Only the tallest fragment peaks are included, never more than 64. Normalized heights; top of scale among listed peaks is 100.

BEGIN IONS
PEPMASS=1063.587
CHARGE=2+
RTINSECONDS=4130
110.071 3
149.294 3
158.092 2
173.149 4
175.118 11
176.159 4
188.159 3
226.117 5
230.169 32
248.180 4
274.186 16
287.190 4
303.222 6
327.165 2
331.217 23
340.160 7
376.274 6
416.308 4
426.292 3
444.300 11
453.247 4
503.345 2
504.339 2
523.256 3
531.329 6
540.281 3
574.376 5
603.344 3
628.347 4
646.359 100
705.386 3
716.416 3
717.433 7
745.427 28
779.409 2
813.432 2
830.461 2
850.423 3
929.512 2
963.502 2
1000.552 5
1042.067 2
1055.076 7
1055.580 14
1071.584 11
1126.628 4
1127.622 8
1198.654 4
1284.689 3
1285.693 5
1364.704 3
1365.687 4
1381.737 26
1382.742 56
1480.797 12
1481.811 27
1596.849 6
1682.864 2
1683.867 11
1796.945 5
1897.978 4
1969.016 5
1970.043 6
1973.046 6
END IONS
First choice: [+229.1629]-TLSDVPSAAPQNLSLEVR
Chance of being right: 99%
Modified residues: a TMT 6/10/11-plex tag on the N-terminus | Bonds covered: 12 of 17 | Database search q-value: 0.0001 | Neutral mass: 2125.159 Da | Order not fixed by the main ion series: P10-L13, S14-E16
Matched peaks:
m/z 646.359: b4
m/z 230.169: tag ion
m/z 745.427: b5
m/z 1381.737: y13
m/z 331.217: b1
m/z 274.186: y2
m/z 1055.580: y9
m/z 1480.797: y14
m/z 1071.584: b9
m/z 444.300: b2
m/z 175.118: y1
m/z 1055.076: precursor-NH3^2+
m/z 340.160: int(PQN)
m/z 717.433: a5
m/z 303.222: a1
m/z 531.329: b3
m/z 1000.552: b8
m/z 226.117: int(PQ)
m/z 416.308: a2
m/z 453.247: int(PQNL)
m/z 628.347: b4-H2O
m/z 1364.704: y13-NH3
m/z 603.344: y5
m/z 426.292: b2-H2O
m/z 1284.689: y12
m/z 327.165: int(PSAA)
m/z 158.092: y1-NH3
m/z 929.512: b7
m/z 1682.864: y16

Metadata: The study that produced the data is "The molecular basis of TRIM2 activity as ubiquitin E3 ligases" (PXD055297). The study covers Homo sapiens and Mus musculus. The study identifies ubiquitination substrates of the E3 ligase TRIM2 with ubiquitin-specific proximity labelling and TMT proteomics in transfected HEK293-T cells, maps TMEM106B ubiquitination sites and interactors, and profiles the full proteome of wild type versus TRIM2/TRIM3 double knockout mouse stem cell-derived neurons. Sample details: method: TMT isobaric labelling, high pH reversed-phase fractionation, nanoLC-MS/MS DDA; fraction: fraction 11. Digestion of the proteins employed trypsin. Ions fragmented via HCD.